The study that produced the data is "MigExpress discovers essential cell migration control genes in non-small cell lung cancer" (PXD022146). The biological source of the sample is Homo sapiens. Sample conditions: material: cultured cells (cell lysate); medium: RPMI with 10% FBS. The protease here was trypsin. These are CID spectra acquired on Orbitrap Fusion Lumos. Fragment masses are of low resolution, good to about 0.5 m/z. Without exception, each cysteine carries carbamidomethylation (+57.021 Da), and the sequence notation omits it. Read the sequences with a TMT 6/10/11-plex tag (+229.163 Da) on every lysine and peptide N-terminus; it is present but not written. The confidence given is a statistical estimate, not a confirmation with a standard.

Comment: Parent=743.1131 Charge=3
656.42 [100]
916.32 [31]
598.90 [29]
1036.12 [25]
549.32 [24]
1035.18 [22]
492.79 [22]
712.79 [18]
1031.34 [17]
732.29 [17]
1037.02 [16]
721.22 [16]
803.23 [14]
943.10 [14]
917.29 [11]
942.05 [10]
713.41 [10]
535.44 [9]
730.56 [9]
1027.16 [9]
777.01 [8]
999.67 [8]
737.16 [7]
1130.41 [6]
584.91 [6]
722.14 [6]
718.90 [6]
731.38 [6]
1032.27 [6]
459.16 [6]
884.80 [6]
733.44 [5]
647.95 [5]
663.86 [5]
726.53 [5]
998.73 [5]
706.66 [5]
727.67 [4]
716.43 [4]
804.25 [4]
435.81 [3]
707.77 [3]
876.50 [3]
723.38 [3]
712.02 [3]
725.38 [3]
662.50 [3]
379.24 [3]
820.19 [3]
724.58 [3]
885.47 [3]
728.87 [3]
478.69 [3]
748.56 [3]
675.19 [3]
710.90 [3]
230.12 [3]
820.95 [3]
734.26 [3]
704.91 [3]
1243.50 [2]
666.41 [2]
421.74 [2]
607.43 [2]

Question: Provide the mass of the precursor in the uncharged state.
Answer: Neutral mass: 2226.317 Da; formula: (m/z − 1.00728) × 3.

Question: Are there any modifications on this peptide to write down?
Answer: None.

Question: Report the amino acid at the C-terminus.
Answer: R, arginine.

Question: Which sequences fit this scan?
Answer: IGKLNLVDLAGSENIGR (very high)

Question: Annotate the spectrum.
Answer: y4+ at 459.16; y4++ at 230.12; y6+ at 675.19; y7+ at 732.29; y8+ at 803.23; y9+ at 916.32; y10+ at 1031.34; y11+ at 1130.41; y12+ at 1243.50; y16++ at 943.10; b3++ at 379.24; b4++ at 435.81; b5++ at 492.79; b6++ at 549.32; b7++ at 598.90; b8++ at 656.42; b9++ at 712.79; b10++ at 748.56; b11++ at 777.01; b13++ at 884.80; b14++ at 942.05; b16++ at 1027.16; y7+ iso1 at 733.44; y8+ iso1 at 804.25; y9+ iso1 at 917.29; y10+ iso1 at 1032.27

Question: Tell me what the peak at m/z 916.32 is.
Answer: m/z 916.32 corresponds to y9+, i.e. the last 9 residues (LAGSENIGR), charge 1+.

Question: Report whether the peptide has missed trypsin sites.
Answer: Missed cleavages: 1; C-terminal to K3.